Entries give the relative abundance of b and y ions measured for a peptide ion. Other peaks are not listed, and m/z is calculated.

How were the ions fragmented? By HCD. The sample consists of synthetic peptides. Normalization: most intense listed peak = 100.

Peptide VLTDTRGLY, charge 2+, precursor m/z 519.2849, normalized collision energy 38
    182.0812	10 = y1
    213.1598	17 = b2
    508.2878	2 = y4
    609.3355	100 = y5
    724.3624	22 = y6
    743.4046	2 = b7
    825.4101	96 = y7
    856.4887	2 = b8
    938.4942	26 = y8

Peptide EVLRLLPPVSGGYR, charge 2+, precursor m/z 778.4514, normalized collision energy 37
    175.1190	24 = y1
    229.1183	17 = b2
    338.1823	2 = y2
    342.2024	5 = b3
    368.1928	3 = y7^2+
    395.2037	2 = y3
    411.2658	7 = b7^2+
    416.7192	10 = y8^2+
    452.2252	4 = y4
    459.7922	2 = b8^2+
    498.3035	22 = b4
    539.2573	6 = y5
    607.8538	5 = y11^2+
    611.3875	11 = b5
    638.3256	2 = y6
    664.3959	5 = y12^2+
    713.9301	19 = y13^2+
    724.4716	32 = b6
    735.3784	13 = y7
    821.5244	2 = b7
    832.4312	100 = y8
    918.5771	1 = b8
    945.5153	27 = y9
    1017.6455	7 = b9
    1058.5994	25 = y10
    1104.6776	3 = b10
    1161.6990	2 = b11
    1218.7205	8 = b12
    1381.7838	3 = b13

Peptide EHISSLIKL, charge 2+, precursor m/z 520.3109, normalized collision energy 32
    132.1019	7 = y1
    260.1969	94 = y2
    267.1088	100 = b2
    373.2809	10 = y3
    380.1928	47 = b3
    454.7636	12 = b8^2+
    455.7896	16 = y8^2+
    467.2249	13 = b4
    554.2569	18 = b5
    573.3970	7 = y5
    660.4291	39 = y6
    667.3409	52 = b6
    773.5131	37 = y7
    780.4250	25 = b7
    908.5200	1 = b8
    910.5720	2 = y8

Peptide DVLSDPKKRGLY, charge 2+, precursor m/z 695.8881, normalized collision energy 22
    182.0812	9 = y1
    215.1026	26 = b2
    328.1867	33 = b3
    415.2187	9 = b4
    431.2689	38 = y7^2+
    488.7823	6 = y8^2+
    508.2878	8 = y4
    520.2984	8 = b9^2+
    530.2457	42 = b5
    532.2984	23 = y9^2+
    548.8091	7 = b10^2+
    588.8404	63 = y10^2+
    605.3511	93 = b11^2+
    636.3828	10 = y5
    638.3746	71 = y11^2+
    861.5305	100 = y7
    976.5574	10 = y8
    1063.5895	17 = y9
    1176.6736	6 = y10

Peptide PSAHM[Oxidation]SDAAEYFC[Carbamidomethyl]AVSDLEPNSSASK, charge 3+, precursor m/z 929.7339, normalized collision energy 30
    147.1128	4 = y1
    234.1448	5 = y2
    442.6820	6 = b9^2+
    479.2460	12 = y5
    507.2033	36 = b10^2+
    588.7349	37 = b11^2+
    662.2692	13 = b12^2+
    690.3417	100 = y7
    742.2825	15 = b7
    742.2845	15 = b13^2+
    813.3196	7 = b8
    819.3843	25 = y8
    884.3567	13 = b9
    932.4683	20 = y9
    1013.3993	32 = b10
    1047.4952	17 = y10
    1134.5273	61 = y11
    1176.4626	19 = b11
    1233.5957	19 = y12
    1323.5310	12 = b12

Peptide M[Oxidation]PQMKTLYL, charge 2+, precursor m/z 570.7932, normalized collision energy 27
    132.1019	53 = y1
    245.0954	21 = b2
    295.1652	100 = y2
    373.1540	17 = b3
    423.7142	14 = b7^2+
    497.2755	33 = y8^2+
    504.1945	11 = b4
    505.2459	50 = b8^2+
    632.2895	9 = b5
    637.3920	13 = y5
    733.3372	17 = b6
    768.4324	32 = y6
    846.4212	67 = b7
    896.4910	20 = y7
    993.5438	23 = y8
    1009.4846	30 = b8

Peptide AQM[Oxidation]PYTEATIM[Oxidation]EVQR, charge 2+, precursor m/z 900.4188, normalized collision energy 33
    175.1190	17 = y1
    200.1030	100 = b2
    303.1775	12 = y2
    347.1384	65 = b3
    402.2459	10 = y3
    531.2885	7 = y4
    678.3239	21 = y5
    791.4080	12 = y6
    800.8709	8 = y13^2+
    892.4557	23 = y7
    963.4928	26 = y8
    1092.5354	20 = y9
    1193.5830	29 = y10
    1356.6464	11 = y11
    1453.6991	76 = y12